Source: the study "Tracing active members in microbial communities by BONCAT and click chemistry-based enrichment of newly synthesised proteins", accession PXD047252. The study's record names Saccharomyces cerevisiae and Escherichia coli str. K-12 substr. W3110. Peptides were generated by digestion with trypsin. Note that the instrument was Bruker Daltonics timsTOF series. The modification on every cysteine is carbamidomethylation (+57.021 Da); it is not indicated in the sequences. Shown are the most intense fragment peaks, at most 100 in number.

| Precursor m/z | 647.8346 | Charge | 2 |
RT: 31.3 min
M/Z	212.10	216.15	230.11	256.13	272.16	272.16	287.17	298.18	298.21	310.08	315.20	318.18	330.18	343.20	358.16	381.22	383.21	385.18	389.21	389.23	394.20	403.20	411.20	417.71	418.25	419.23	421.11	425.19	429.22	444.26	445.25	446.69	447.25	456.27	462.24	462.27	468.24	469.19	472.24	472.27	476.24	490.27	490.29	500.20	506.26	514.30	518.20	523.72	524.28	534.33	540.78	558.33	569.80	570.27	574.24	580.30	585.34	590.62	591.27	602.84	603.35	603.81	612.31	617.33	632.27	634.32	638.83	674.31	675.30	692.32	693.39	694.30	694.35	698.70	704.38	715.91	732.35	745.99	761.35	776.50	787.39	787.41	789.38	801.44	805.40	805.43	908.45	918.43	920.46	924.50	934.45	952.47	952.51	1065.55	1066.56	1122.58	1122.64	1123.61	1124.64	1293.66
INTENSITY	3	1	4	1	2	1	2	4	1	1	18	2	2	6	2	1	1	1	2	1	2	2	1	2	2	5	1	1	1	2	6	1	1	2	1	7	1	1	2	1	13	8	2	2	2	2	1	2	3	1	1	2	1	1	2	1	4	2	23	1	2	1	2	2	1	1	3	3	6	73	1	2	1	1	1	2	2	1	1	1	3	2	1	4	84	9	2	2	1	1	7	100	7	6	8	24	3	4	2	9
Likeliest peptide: ATGLFLTDETAR, 0.99
PTMs: none
Chemical formula: C56H91N15O20
Theoretical neutral mass: 1293.6565 Da
Cleavages seen: 8 of 11
Source protein: Glyceraldehyde-3-phosphate dehydrogenase A (gapA, P0A9B4)
Location: 96-107
Protein's organism: Escherichia coli
Neutral mass: 1293.655 Da
Termini: one end was not made by the enzyme
Stretches of unproven order: E9-R12
Peak assignments: 212.10 [b3-H2O]; 230.11 [b3]; 315.20 [a4]; 318.18 [internal-GLF]; 330.18 [y3-NH3]; 343.20 [b4]; 394.20 [y7-H2O^2]; 403.20 [y7^2]; 462.27 [a5]; 476.24 [y4]; 490.27 [b5]; 524.28 [y9-H2O^2]; 574.24 [y5-NH3]; 585.34 [b6-H2O]; 591.27 [y5]; 603.35 [b6]; 603.81 [y11-NH3^2]; 612.31 [y11^2]; 638.83 [prec-H2O^2]; 674.31 [y6-H2O]; 692.32 [y6]; 787.39 [y7-H2O]; 805.40 [y7]; 934.45 [y8-H2O]; 952.47 [y8]; 1065.55 [y9]; 1122.58 [y10]